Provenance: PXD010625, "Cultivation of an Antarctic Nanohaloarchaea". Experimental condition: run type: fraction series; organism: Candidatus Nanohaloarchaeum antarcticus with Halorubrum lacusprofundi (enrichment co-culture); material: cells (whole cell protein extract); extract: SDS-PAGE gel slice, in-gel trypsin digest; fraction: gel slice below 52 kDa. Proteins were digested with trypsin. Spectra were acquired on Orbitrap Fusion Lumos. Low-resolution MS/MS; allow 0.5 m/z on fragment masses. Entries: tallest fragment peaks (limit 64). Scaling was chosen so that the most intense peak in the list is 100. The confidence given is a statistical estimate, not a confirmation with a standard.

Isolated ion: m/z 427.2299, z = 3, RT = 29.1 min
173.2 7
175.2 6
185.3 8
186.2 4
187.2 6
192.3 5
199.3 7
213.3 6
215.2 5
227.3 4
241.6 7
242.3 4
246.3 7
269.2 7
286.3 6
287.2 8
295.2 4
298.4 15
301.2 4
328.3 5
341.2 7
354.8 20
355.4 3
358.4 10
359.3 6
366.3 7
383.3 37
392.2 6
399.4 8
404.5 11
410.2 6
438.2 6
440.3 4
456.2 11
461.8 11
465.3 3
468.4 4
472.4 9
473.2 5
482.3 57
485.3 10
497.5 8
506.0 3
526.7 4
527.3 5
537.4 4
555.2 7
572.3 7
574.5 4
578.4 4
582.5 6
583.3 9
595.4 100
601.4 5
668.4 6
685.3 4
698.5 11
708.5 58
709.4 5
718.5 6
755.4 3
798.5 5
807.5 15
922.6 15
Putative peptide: DGNADVILVHAR, probability 0.50; NGDADVILVHAR, probability 0.40
Neutral mass: 1278.668 Da
Interpreted peaks (top candidate):
175.2	y1
246.3	y2
383.3	y3
482.3	y4
595.4	y5
298.4	y5²⁺
708.5	y6
354.8	y6²⁺
807.5	y7
404.5	y7²⁺
922.6	y8
461.8	y8²⁺
497.5	y9²⁺
173.2	b2
287.2	b3
572.3	b6
685.3	b7
798.5	b8
366.3	y3-NH3
465.3	y4-NH3
578.4	y5-NH3
456.2	b5-NH3
709.4	y6 M+1